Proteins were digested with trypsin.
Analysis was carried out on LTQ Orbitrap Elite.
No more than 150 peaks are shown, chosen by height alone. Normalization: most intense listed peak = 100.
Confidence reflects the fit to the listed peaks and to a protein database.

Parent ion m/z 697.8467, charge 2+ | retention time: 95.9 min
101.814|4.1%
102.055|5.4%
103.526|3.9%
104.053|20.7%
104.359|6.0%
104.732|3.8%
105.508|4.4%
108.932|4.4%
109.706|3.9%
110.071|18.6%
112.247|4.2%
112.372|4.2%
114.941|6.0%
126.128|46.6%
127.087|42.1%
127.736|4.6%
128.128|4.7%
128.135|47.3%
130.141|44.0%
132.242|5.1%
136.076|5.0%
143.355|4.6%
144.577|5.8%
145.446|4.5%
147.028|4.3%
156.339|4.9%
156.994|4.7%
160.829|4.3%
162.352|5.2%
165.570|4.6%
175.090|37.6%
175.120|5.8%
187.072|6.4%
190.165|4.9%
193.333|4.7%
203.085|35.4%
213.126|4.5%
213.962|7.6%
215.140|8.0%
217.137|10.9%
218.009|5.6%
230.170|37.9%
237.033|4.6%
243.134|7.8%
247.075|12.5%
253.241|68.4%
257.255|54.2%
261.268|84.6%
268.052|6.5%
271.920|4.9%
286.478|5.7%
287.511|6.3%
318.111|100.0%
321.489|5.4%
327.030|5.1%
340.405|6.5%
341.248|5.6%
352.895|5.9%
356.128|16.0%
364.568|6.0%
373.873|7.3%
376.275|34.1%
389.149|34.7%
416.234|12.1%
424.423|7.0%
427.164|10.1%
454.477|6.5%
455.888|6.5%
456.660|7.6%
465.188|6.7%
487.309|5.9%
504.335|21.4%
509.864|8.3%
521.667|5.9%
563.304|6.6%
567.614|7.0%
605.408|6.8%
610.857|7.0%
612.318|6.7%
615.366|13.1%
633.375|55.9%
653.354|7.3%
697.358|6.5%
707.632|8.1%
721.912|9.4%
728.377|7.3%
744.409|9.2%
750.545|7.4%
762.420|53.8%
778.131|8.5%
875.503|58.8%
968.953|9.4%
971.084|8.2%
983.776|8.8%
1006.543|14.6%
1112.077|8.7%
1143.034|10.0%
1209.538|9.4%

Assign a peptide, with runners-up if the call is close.
AMDAMLEEQK[TMT6plex], probability 0.99

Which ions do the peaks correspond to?
- 318.111: b3
- 875.503: y5
- 633.375: y3
- 762.420: y4
- 128.135: reporter ion
- 126.128: reporter ion
- 130.141: reporter ion
- 230.170: cleaved tag
- 175.090: a2
- 203.085: b2
- 389.149: b4
- 376.275: y1
- 504.335: y2
- 104.053: immonium M
- 1006.543: y6
- 615.366: y3-H2O
- 247.075: internal-MD
- 744.409: y4-H2O
- 215.140: internal-LE-CO
- 243.134: internal-LE
- 187.072: internal-DA
- 487.309: y2-NH3
- 102.055: immonium E
- 128.128: reporter ion

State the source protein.
Myosin heavy chain (MGAL_10B062845, A0A8B6EPW8), residues 1061 to 1070.